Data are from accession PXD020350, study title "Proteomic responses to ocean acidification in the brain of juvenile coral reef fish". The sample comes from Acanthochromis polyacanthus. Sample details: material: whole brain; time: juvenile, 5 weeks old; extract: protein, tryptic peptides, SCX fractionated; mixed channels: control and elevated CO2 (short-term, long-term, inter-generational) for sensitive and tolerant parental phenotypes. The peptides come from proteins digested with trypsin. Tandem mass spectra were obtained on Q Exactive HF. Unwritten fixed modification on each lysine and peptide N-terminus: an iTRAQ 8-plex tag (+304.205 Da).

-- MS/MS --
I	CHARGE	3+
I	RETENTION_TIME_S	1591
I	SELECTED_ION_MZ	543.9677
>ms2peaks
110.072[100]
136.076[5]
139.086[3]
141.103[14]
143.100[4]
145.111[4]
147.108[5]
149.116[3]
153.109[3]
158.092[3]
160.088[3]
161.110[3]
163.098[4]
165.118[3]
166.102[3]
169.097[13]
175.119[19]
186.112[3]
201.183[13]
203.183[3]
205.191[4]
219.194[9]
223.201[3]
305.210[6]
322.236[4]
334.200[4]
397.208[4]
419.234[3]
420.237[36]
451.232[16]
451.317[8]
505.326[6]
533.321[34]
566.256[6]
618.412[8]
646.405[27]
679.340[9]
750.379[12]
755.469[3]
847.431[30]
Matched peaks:
175.119: y1 +R
451.232: y3 +FE
566.256: y4 +D
679.340: y5 +I
750.379: y6 +A
847.431: y7 +P
420.237: b1 +D
533.321: b2 +L
646.405: b3 +L
158.092: y1-NH3
505.326: a2
618.412: a3
141.103: internal PA-CO
169.097: internal PA
397.208: internal PAID
110.072: imm(H)
305.210: cleaved tag
Possible sequences:
#1 DLLHPAIDFER 0.99
Modified residues: only the fixed ones
Precursor error: -1.0 ppm
Backbone bonds with an ion: 9 of 10
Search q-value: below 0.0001
Taxon: Acanthochromis polyacanthus
Neutral mass: 1628.881 Da
Residues whose order the peaks leave open: F9-E10